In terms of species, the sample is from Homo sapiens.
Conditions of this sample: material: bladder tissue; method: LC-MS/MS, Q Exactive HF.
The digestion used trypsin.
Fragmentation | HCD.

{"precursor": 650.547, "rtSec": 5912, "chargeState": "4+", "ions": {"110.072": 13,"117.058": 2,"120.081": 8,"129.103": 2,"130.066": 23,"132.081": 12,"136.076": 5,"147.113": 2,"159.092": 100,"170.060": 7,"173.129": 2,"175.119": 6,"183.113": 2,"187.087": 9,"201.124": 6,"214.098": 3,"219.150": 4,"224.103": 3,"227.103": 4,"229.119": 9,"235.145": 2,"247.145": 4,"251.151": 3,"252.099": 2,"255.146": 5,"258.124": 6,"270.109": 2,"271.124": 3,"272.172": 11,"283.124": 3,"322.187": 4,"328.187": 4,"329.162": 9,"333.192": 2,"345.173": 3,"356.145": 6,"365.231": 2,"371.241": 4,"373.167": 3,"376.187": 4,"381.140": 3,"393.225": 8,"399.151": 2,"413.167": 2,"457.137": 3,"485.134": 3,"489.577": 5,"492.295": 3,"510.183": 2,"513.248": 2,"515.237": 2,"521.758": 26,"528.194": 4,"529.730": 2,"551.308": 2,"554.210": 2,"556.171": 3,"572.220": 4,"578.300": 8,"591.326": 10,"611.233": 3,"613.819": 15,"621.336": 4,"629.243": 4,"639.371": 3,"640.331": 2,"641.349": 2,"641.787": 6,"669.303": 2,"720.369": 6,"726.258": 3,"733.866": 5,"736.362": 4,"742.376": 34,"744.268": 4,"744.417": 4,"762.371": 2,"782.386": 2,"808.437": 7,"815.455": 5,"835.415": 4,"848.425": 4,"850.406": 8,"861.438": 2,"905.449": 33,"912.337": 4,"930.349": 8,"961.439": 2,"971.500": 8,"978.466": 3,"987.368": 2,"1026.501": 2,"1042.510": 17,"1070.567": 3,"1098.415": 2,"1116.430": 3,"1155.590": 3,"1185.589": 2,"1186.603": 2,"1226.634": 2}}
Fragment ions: 175.119 y1 +R | 272.172 y2 +P | 371.241 y3 +V | 591.326 y5 +GY | 720.369 y6 +E | 848.425 y7 +Q | 905.449 y8 +G | 1042.510 y9 +H | 521.758 y9++ | 1155.590 y10 +L | 578.300 y10++ | 1226.634 y11 +A | 613.819 y11++ | 742.376 y13++ +WA | 835.415 y14++ +W | 270.109 b3 +DGP | 399.151 b4 +E | 528.194 b5 +E | 629.243 b6 +T | 744.268 b7 +D | 930.349 b8 +W | 1116.430 b9 +W | 255.146 y2-NH3 | 513.248 y9-NH3++ | 640.331 y12-H2O++ | 733.866 y13-NH3++ | 252.099 b3-H2O | 381.140 b4-H2O | 510.183 b5-H2O | 611.233 b6-H2O | 726.258 b7-H2O | 912.337 b8-H2O | 1098.415 b9-H2O | 227.103 internal PE | 251.151 internal LH | 258.124 internal WA | 322.187 internal ALH | 329.162 internal WAA | 345.173 internal WW-CO | 356.145 internal PEE | 373.167 internal WW | 393.225 internal AALH | 413.167 internal GPEE | 515.237 internal WWAA | 572.220 internal PEETD | 110.072 imm(H) | 136.076 imm(Y) | 159.092 imm(W)
Rank 1: DGPEETDWWWAALHGQEGYVPR - 99%
Modified residues: none
Formula: C119H159N31O36
Theoretical neutral mass: 2598.1564 Da
Protein's organism: Homo sapiens